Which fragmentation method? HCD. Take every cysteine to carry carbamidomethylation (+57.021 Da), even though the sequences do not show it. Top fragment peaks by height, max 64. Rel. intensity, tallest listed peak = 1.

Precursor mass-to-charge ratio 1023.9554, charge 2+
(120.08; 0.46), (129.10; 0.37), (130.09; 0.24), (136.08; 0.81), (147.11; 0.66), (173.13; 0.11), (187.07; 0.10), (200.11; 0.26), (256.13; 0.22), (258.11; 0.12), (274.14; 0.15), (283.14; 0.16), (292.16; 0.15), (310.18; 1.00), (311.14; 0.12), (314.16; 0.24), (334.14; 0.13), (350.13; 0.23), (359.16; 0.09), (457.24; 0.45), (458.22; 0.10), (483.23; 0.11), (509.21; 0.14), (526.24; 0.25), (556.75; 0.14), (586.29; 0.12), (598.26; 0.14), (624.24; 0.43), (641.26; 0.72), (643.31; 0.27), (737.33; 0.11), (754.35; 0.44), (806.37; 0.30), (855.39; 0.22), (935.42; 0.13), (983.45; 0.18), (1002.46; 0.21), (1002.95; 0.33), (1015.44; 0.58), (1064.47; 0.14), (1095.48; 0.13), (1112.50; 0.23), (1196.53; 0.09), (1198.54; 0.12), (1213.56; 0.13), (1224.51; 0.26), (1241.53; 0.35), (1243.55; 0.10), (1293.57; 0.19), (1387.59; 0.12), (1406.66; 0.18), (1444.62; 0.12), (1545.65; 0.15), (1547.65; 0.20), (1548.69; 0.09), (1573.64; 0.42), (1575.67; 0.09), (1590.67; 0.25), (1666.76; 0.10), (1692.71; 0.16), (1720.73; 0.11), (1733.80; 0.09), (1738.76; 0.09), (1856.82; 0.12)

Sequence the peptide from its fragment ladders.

The precursor ion (m/z 1023.9554, charge 2+) has a neutral mass of 2045.896 Da.

Starting from water plus a proton (19.018), the y series reads from the C-terminus:
y1 147.11: +128.09 = K
y2 310.18: +163.07 = Y
y3 457.24: +147.06 = F
y4 586.29: +129.05 = E
y5 643.31: +57.02 = G
y6 806.37: +163.06 = Y
y7 935.42: +129.05 = E
y 1293.57: +358.15 = residues left unassigned
y 1406.66: +113.09 = L/I
From the end of the y ladder to the whole peptide (MH+): 640.24 = residues left unassigned

The b series is read from the N-terminus and starts from a proton (1.007):
b 200.11: +199.10 = a gap (could be A + Q, in either order)
b 314.16: +114.05 = N
b 526.24: +212.08 = a gap (could be D + P, in either order)
b 641.26: +115.02 = D
b 754.35: +113.09 = L/I
b 855.39: +101.04 = T
b 983.45: +128.06 = Q
b 1112.50: +129.05 = E
b 1241.53: +129.03 = E
b 1590.67: +349.14 = a gap (could be W + Y, in either order)
From the last b ion to the whole peptide (MH+ - H2O): 438.22 = residues left unassigned

So far the sequence reads [199.10 Da]N[212.08 Da]DLTQEEYGEFYK, with masses in place of the unread parts. Each L may be isoleucine.

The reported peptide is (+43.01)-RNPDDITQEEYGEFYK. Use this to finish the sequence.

- (+43.01)-R: calculated 199.107, observed 199.10
- PD: calculated 212.080, observed 212.08
The peptide's calculated mass is 2045.897 Da.

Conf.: very strong, 99%
Annotation: 120.08 [imm F], 129.10 [y1-H2O], 130.09 [y1-NH3], 136.08 [imm Y], 147.11 [y1], 187.07 [internal-GE], 200.11 [b1], 258.11 [internal-QE], 283.14 [internal-FY-CO], 292.16 [y2-H2O], 310.18 [y2], 311.14 [internal-FY], 314.16 [b2], 334.14 [internal-GEF], 350.13 [internal-EYG], 359.16 [internal-TQE], 457.24 [y3], 458.22 [internal-DITQ], 483.23 [b8-H2O^2], 509.21 [b4-NH3], 526.24 [b4], 556.75 [b9^2], 586.29 [y4], 624.24 [b5-NH3], 641.26 [b5], 643.31 [y5], 737.33 [b6-NH3], 754.35 [b6], 806.37 [y6], 855.39 [b7], 935.42 [y7], 983.45 [b8], 1015.44 [prec-NH3^2], 1095.48 [b9-NH3], 1112.50 [b9], 1224.51 [b10-NH3], 1241.53 [b10], 1293.57 [y10], 1406.66 [y11], 1573.64 [b13-NH3], 1590.67 [b13]